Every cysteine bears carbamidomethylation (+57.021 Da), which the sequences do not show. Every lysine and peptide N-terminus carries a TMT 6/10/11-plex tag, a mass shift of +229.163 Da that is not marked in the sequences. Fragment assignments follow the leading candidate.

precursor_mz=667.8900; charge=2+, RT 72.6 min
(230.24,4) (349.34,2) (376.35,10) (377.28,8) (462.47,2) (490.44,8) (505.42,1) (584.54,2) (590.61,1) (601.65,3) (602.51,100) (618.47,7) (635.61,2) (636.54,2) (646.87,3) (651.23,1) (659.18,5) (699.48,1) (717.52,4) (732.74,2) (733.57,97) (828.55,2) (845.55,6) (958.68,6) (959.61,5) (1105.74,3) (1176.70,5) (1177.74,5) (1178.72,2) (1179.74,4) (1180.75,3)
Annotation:
376.35,y1 +K
505.42,y2 +E
602.51,y3 +P
717.52,y4 +D
845.55,y5 +Q
958.68,y6 +I
490.44,b2 +FI
618.47,b3 +Q
733.57,b4 +D
959.61,b6 +PE
699.48,y4-H2O
828.55,y5-NH3
601.65,b3-NH3
349.34,a1
462.47,a2
659.18,p-H2O++
Ranked matches: {"FIQDPEK": "99%"}
Monoisotopic mass: 1333.7647 Da; Matched intensity: 85%; Backbone bonds with an ion: 6 of 6

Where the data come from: Organism: Homo sapiens. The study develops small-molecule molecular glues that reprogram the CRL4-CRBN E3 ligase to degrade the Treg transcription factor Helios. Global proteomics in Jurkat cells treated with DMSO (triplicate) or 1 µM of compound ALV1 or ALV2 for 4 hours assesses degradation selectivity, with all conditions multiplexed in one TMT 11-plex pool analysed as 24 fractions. Conditions of this sample: run type: fraction series; strain: Jurkat; material: cells; health: T-cell acute lymphoblastic leukemia cell line; time: 4 hours; tmt channels: vehicle (DMSO) x3, ALV1 1 µM, ALV2 1 µM; fraction: 18. Proteins were cut into peptides with trypsin. The fragmentation method was CID, and the measurements were made on Orbitrap Fusion Lumos. Fragment m/z values are accurate only to about 0.5.